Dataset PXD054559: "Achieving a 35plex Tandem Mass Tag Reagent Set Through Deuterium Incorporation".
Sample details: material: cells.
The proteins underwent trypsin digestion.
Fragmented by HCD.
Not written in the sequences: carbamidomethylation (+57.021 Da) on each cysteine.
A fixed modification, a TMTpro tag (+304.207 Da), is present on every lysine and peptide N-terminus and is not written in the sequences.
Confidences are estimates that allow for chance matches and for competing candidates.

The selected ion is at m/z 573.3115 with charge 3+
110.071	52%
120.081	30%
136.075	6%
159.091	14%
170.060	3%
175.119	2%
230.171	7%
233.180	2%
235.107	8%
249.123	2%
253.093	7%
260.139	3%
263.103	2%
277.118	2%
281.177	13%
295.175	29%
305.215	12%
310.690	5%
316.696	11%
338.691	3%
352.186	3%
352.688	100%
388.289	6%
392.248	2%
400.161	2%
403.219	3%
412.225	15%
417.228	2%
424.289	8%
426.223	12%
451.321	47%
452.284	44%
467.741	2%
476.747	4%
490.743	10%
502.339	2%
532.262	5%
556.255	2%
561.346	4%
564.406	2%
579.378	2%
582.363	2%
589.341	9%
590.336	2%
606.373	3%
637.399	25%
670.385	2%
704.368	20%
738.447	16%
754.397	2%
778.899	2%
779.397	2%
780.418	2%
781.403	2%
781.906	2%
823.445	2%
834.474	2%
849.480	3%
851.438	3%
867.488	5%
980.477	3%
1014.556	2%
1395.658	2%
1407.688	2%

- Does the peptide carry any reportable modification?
  None to report.

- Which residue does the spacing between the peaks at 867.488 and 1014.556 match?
  Subtraction gives 147.068, which matches the residue mass of phenylalanine (F) (147.068).

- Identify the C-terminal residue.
  The residue is lysine (K).

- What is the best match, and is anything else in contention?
  FHDFETWK, probability 99%

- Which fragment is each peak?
  H immonium at 110.071; F immonium at 120.081; W immonium at 159.091; int. DF-CO at 235.107; int. FE-CO at 249.123; int. HD at 253.093; int. DF at 263.103; int. FE at 277.118; b2²⁺ at 295.175; intact tag at 305.215; y2-NH3²⁺ at 310.690; b3²⁺ at 352.688; int. HDF at 400.161; a1 at 424.289; b4²⁺ at 426.223; y1 at 451.321; b1 at 452.284; b5²⁺ at 490.743; b6-H2O²⁺ at 532.262; a2 at 561.346; b2 at 589.341; y2 at 637.399; b3 at 704.368; y3 at 738.447; a4 at 823.445; y4-H2O at 849.480; b4 at 851.438; y4 at 867.488; b5 at 980.477; y5 at 1014.556